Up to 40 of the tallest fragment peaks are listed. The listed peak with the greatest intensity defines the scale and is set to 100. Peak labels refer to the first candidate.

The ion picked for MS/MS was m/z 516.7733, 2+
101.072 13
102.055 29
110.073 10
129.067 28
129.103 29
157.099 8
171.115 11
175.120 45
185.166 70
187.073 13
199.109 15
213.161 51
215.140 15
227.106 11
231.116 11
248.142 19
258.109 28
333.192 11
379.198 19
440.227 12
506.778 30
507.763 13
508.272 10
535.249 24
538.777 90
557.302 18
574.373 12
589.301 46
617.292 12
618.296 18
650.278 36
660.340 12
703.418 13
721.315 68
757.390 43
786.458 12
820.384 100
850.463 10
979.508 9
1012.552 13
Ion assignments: 171.115 int(VA); 175.120 y1; 185.166 a2; 187.073 int(AD); 213.161 b2; 333.192 y3; 507.763 p-H2O++; 535.249 y5; 650.278 y6; 721.315 y7; 820.384 y8
Assignment: LVVADSDSAR [99%]
PTMs: none; Molecular formula: C42H73N13O17; Monoisotopic mass: 1031.5247 Da; Intensity explained: 43%; Backbone bonds with an ion: 6 of 9; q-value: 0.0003; Stretches of unproven order: L1-V2, S6-D7, S8-A9

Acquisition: The material is from Acididesulfobacillus acetoxydans. Recorded for this sample: strain: DSM 29876; material: cells; medium: anoxic basal medium with glycerol and yeast extract; time: mid-exponential phase; treatment: sulfate as electron acceptor (20 mM sulfate). The proteins had been digested by trypsin. Instrument and fragmentation method: Orbitrap Exploris 480, HCD.